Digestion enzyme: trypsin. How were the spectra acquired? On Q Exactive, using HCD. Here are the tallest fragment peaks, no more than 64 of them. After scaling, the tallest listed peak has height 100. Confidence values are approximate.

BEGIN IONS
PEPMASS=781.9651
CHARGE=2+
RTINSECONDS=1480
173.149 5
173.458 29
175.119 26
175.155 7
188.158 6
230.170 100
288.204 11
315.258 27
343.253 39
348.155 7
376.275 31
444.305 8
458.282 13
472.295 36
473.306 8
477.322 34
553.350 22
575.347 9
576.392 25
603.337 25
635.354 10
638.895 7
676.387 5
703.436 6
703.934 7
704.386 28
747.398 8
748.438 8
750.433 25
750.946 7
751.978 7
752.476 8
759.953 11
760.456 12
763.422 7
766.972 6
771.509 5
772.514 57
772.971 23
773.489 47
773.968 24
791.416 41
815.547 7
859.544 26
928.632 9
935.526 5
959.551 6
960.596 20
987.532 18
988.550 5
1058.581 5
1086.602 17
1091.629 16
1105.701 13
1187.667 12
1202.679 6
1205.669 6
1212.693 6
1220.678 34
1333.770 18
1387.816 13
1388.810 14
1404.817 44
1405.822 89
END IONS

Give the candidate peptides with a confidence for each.
1. (tmt)-IEMTSPVVTK(tmt) (secure)

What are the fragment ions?
- cleaved tag, 230.170
- a1, 315.258
- b1, 343.253
- y1, 376.275
- a2, 444.305
- b2, 472.295
- y2, 477.322
- a3, 575.347
- y3, 576.392
- b3, 603.337
- a4, 676.387
- b4, 704.386
- a5, 763.422
- y5, 772.514
- parent-H2O²⁺, 772.971
- b5, 791.416
- y6, 859.544
- y7, 960.596
- b7, 987.532
- b8, 1086.602
- y8, 1091.629
- b9, 1187.667
- y9-H2O, 1202.679
- y9, 1220.678